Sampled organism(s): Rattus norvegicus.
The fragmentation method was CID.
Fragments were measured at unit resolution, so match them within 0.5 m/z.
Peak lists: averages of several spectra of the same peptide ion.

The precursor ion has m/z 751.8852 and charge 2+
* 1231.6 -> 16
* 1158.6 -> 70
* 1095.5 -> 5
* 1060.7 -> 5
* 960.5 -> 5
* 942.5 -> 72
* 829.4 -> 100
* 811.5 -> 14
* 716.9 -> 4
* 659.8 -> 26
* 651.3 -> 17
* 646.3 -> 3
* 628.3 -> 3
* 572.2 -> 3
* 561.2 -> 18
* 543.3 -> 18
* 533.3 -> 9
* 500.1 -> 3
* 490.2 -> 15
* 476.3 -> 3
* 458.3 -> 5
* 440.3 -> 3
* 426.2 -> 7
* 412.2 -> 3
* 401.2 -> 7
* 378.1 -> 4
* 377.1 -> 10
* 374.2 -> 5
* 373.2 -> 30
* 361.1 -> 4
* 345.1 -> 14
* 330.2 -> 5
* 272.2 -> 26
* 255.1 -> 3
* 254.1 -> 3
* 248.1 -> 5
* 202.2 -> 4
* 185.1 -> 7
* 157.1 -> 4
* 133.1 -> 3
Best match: ALC[Carbamidomethyl]SELQGTVATPR [99%]
Modifications: carbamidomethylation on C3
Calculated mass: 1501.7559 Da
Cleavages seen: 7 of 13
Source protein: Mannose-binding protein C (Mbl2, P08661)
Order not fixed by the main ion series: A1-L2, S4-E5, Q7-T9, V10-A11, P13-R14
Identified fragments: 829.4 is y8, 942.5 is y9, 1158.6 is y11, 373.2 is y3, 659.8 is y12²⁺, 272.2 is y2, 561.2 is b5, 543.3 is y5, 1231.6 is b12, 811.5 is y8-H2O, 345.1 is b3, 533.3 is a5, 426.2 is y4-H2O, 185.1 is b2, 960.5 is b9, 374.2 is y3 13C, 254.1 is y2-H2O, 646.3 is a6